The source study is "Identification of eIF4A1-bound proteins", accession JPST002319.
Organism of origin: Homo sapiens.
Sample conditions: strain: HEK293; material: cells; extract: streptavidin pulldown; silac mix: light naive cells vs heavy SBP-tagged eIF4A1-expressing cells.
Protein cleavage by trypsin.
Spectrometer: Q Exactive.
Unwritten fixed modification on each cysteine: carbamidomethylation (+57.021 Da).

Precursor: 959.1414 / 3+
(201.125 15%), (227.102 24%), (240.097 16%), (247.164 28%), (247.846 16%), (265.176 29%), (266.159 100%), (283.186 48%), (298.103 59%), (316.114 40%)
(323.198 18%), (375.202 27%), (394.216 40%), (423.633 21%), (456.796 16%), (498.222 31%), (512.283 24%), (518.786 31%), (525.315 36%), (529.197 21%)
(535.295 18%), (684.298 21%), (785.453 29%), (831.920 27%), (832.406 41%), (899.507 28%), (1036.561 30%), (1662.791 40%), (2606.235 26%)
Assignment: EADLSWK[Label:13C(6)15N(2)]DFLPEGEDVHNFLLEQK[Label:13C(6)15N(2)], good
Modified residues: a heavy SILAC label on K7 and a heavy SILAC label on K24 | Chemical formula: C118[13C]12H191N27[15N]4O42 | Calculated mass: 2874.4047 Da | Error: -0.8 ppm | Bond coverage: 7 of 23 | Protein match: Eukaryotic translation initiation factor 4 gamma 3 (EIF4G3, O43432) | Organism: Homo sapiens | Precursor neutral mass: 2874.402 Da
Peak annotations: internal LS = 201.125, internal PE = 227.102, y2-H2O = 265.176, y2-NH3 = 266.159, y2 = 283.186, b3-H2O = 298.103, b3 = 316.114, internal WK[Label:13C(6)15N(2)] = 323.198, internal NFL = 375.202, y3-H2O = 394.216, b5-H2O = 498.222, y8^2 = 518.786, y4 = 525.315, b6-H2O = 684.298, y6 = 785.453, y14^2 = 831.920, y7 = 899.507, y8 = 1036.561, y14 = 1662.791